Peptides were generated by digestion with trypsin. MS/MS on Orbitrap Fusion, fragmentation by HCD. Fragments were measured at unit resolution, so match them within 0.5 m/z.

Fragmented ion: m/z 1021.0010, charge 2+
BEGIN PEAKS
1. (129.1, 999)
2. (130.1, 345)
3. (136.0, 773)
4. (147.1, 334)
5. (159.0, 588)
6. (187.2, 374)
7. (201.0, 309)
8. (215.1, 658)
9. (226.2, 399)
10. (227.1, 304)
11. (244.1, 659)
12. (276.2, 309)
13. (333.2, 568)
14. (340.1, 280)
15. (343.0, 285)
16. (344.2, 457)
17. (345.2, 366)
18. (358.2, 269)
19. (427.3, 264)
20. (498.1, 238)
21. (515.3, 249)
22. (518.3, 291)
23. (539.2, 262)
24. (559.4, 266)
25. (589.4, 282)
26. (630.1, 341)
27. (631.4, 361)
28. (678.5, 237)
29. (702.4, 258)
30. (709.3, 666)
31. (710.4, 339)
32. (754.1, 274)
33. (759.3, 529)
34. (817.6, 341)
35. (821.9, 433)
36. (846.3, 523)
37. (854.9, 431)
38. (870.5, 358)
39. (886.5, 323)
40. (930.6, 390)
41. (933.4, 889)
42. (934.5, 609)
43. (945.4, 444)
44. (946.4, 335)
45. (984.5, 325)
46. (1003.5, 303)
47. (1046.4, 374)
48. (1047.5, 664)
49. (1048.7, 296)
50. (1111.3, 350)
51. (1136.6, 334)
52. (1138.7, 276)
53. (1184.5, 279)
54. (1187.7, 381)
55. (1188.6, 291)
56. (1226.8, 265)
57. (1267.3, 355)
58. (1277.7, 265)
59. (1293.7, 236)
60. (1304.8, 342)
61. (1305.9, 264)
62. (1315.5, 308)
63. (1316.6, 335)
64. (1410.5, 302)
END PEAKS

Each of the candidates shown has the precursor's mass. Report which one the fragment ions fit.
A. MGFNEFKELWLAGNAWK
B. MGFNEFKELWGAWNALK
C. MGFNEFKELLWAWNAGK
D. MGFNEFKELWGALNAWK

Selected: D, MGFNEFKELWGALNAWK. The b and y ion matches total 8 for A, 9 for B, 5 for C and 11 for D.

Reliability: very high
Peak assignments: 129.1 = y(1)-H2O; 709.3 = b(6)-NH3; 159.0 = W immonium; 333.2 = y(2); 759.3 = y(7); 945.4 = y(8); 1187.7 = y(10); 631.4 = y(5); 710.4 = b(6)-NH3 M+1; 946.4 = y(8) M+1; 147.1 = y(1); 1315.5 = y(11); 1410.5 = b(12); 518.3 = y(4); 1188.6 = y(10) M+1; 702.4 = y(6)